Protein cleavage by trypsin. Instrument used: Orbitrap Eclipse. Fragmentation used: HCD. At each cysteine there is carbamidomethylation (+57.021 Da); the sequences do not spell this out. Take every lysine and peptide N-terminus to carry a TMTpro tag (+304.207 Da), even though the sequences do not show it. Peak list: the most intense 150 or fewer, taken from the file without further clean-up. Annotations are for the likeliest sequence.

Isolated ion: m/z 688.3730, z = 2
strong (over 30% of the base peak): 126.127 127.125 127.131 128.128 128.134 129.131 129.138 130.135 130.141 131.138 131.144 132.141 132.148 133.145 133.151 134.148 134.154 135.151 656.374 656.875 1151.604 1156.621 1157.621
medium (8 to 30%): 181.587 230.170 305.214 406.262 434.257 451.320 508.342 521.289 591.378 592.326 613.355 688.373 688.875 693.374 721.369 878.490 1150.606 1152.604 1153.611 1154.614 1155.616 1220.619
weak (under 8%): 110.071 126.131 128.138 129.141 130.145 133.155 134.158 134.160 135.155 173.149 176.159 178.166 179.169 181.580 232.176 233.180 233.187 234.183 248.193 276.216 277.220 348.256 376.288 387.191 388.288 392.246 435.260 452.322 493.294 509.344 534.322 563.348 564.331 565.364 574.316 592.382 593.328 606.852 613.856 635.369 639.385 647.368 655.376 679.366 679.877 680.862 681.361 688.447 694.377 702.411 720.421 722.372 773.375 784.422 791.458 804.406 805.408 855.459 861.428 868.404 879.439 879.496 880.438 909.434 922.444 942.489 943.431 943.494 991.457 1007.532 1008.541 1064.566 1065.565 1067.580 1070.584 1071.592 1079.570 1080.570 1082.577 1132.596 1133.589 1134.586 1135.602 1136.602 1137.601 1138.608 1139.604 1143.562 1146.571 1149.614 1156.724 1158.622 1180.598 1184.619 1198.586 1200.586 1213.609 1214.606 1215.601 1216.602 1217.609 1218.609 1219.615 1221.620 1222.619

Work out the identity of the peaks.
451.320 is y1; 508.342 is y2; 655.376 is y3; 784.422 is y4; 855.459 is y5; 942.489 is y6; 434.257 is b1; 521.289 is b2; 592.326 is b3; 721.369 is b4; 868.404 is b5; 591.378 is y3-CH4SO; 720.421 is y4-CH4SO; 791.458 is y5-CH4SO; 878.490 is y6-CH4SO; 574.316 is b3-H2O; 804.406 is b5-CH4SO; 861.428 is b6-CH4SO; 406.262 is a1; 493.294 is a2; 564.331 is a3; 693.374 is a4; 656.374 is p-CH4SO^2; 679.366 is p-H2O^2; 688.373 is p^2; 305.214 is whole tag; 126.127 is reporter; 126.131 is reporter; 127.125 is reporter; 127.131 is reporter; 128.128 is reporter; 128.134 is reporter; 128.138 is reporter; 129.131 is reporter; 129.138 is reporter; 129.141 is reporter; 130.135 is reporter; 130.141 is reporter; 130.145 is reporter; 131.138 is reporter; 131.144 is reporter; 132.141 is reporter; 132.148 is reporter; 133.145 is reporter; 133.151 is reporter; 133.155 is reporter; 134.148 is reporter; 134.154 is reporter; 134.158 is reporter; 134.160 is reporter; 135.151 is reporter; 135.155 is reporter; 435.260 is b1 iso1; 452.322 is y1 iso1; 509.344 is y2 iso1; 592.382 is y3-CH4SO iso1; 593.328 is b3 iso1; 656.875 is p-CH4SO^2 iso1; 688.875 is p^2 iso1; 694.377 is a4 iso1; 722.372 is b4 iso1; 805.408 is b5-CH4SO iso1; 879.496 is y6-CH4SO iso1; 943.494 is y6 iso1

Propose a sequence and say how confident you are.
ESAEM[Oxidation]GK (very strong, 99%)

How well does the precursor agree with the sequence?
The theoretical value, m/z 688.3728, yields a relative error of +0.3 ppm.

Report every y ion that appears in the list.
y1, y2, y3, y4, y5 and y6.